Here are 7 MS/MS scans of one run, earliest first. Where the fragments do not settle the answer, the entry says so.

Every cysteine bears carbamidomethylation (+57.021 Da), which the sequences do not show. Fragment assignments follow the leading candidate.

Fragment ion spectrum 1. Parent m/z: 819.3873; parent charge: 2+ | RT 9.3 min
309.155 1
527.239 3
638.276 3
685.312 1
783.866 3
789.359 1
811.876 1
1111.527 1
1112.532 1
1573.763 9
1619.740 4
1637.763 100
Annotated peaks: y5 = 638.276 | y10 = 1111.527 | y15++ = 783.866 | b6 = 527.239 | b8 = 685.312 | b4-H2O = 309.155 | parent = 1637.763 | y10 iso1 = 1112.532
Matches:
1. APGTAEGTTTITQDM[Oxidation]K, probability 0.90

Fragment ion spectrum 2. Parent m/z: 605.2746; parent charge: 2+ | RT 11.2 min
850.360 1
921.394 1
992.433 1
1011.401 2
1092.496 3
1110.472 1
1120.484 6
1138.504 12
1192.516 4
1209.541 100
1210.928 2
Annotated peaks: y9 = 1011.401 | y10 = 1110.472 | b7 = 850.360 | b8 = 921.394 | b9 = 992.433 | b10 = 1120.484 | a10 = 1092.496 | parent = 1209.541
Matches:
1. VVQVQEEAAQA + a calcium ion in place of two protons (+37.947 Da) (site open), probability 0.40

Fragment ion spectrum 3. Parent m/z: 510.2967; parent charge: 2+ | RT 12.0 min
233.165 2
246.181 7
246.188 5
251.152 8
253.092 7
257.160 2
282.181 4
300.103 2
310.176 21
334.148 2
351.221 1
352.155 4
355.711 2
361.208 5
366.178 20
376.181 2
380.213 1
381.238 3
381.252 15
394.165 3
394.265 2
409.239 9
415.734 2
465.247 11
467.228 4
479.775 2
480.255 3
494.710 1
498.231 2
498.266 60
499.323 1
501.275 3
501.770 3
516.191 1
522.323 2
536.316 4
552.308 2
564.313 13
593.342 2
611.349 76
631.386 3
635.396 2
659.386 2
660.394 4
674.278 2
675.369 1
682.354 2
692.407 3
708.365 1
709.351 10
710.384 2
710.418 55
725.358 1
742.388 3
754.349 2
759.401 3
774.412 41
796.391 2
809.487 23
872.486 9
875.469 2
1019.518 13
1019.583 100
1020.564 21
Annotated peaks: y2 = 246.181 | y3 = 361.208 | y4 = 498.266 | y5 = 611.349 | y6 = 710.418 | y6++ = 355.711 | y7 = 809.487 | b3 = 310.176 | b4 = 409.239 | b5 = 522.323 | b6 = 659.386 | b7 = 774.412 | y4-H2O = 480.255 | y5-H2O = 593.342 | y6-H2O = 692.407 | a3 = 282.181 | a4 = 381.252 | parent = 1019.583 | LH internal = 251.152 | HD internal = 253.092 | LHD internal = 366.178 | VLHD internal = 465.247
Matches:
1. [Glu->pyro-Glu]-EVVVLHDVK, probability 0.70

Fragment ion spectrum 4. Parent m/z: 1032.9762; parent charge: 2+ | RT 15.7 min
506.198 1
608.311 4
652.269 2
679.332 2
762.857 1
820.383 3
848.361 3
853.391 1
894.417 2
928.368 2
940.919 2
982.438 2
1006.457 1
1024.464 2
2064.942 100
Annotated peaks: y5 = 608.311 | y7 = 820.383 | y16++ = 940.919 | b6 = 679.332 | b8 = 853.391 | parent-NH3++ = 1024.464 | parent = 2064.942
Matches:
1. AIWGNHSSTQYPDFTNAR, probability 0.90

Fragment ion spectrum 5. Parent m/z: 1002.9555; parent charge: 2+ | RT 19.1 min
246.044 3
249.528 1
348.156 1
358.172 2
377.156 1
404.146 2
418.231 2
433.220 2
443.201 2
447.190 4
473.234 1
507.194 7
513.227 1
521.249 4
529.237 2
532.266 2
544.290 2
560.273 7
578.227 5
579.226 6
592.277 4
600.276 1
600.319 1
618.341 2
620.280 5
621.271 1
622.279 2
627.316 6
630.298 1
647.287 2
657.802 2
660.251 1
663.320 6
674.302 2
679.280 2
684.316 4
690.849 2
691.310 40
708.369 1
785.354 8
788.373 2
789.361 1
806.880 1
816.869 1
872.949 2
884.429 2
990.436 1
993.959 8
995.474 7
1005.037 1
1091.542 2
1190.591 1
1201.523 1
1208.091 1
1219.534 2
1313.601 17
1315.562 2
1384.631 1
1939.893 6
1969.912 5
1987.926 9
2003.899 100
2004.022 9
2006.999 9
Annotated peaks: y5 = 521.249 | y6 = 684.316 | y7 = 785.354 | y8 = 884.429 | y13 = 1313.601 | y14 = 1384.631 | b4 = 507.194 | b5 = 620.280 | b6 = 691.310 | b7 = 788.373 | b12 = 1219.534 | b6-CH4SO = 627.316 | b12-H2O = 1201.523 | a6 = 663.320 | parent-NH3++ = 993.959 | parent = 2003.899 | DM[Oxidation]LA internal = 447.190
Matches:
1. LMDM[Oxidation]LAPGGSMVTYGAMSR as its M+1 isotope, probability 0.70
2. LM[Oxidation]DMLAPGGSMVTYGAMSR as its M+1 isotope, probability 0.20
The site of the modification is ambiguous.

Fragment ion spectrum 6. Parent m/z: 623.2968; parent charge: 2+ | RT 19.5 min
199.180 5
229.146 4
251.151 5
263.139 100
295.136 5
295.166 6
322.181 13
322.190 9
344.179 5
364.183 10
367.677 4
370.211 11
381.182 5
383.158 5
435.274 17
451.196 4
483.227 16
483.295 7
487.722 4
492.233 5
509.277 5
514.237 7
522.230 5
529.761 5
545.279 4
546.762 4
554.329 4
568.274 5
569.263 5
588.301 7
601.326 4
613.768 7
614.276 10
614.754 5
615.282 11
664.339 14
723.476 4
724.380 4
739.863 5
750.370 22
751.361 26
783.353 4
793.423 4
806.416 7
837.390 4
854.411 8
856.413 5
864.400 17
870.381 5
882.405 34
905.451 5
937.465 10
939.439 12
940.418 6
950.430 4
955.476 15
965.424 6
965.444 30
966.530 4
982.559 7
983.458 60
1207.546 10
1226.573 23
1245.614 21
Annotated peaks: y2 = 263.139 | y3 = 364.183 | b3 = 322.190 | b4 = 435.274 | b6 = 664.339 | b7 = 751.361 | b8 = 882.405 | b9 = 983.458 | b9++ = 492.233 | y9-H2O++ = 522.230 | b7-NH3++ = 367.677 | b8-H2O = 864.400 | b9-H2O = 965.444 | b9-H2O++ = 483.227 | a8 = 854.411 | IH internal = 251.151
Matches:
1. AIHLNDSMTPF, probability 0.99

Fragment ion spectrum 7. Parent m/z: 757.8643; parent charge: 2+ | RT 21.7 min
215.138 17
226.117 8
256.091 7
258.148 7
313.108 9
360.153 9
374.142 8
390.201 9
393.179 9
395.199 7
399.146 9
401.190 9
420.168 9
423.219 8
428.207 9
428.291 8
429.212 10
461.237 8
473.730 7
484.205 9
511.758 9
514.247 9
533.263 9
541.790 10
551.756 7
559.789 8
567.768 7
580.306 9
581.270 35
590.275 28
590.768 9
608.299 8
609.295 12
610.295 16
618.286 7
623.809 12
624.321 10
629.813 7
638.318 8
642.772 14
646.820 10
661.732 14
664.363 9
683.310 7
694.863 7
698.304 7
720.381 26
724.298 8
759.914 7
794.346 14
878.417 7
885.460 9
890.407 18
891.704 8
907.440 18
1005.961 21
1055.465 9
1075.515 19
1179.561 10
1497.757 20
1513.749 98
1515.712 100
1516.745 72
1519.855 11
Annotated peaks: y4 = 423.219 | y6 = 608.299 | b7 = 794.346 | b8 = 907.440 | b11 = 1179.561 | b11++ = 590.275 | b12++ = 646.820 | y5-H2O = 533.263 | b9-H2O++ = 473.730 | b11-H2O++ = 581.270
Matches:
1. EPVHMEALGQSLGF, probability 0.60

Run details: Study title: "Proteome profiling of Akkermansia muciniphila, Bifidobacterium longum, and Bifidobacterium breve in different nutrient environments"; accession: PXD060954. Organism(s): Akkermansia muciniphila ATCC BAA-835. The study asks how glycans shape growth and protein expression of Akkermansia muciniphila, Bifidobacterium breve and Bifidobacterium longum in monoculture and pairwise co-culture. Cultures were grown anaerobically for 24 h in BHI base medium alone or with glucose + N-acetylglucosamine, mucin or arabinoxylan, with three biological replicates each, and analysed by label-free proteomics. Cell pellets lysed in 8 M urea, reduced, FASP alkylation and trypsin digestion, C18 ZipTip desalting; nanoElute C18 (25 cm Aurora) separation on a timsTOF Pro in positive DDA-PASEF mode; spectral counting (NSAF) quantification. The digest was prepared with trypsin. MS used: timsTOF Pro.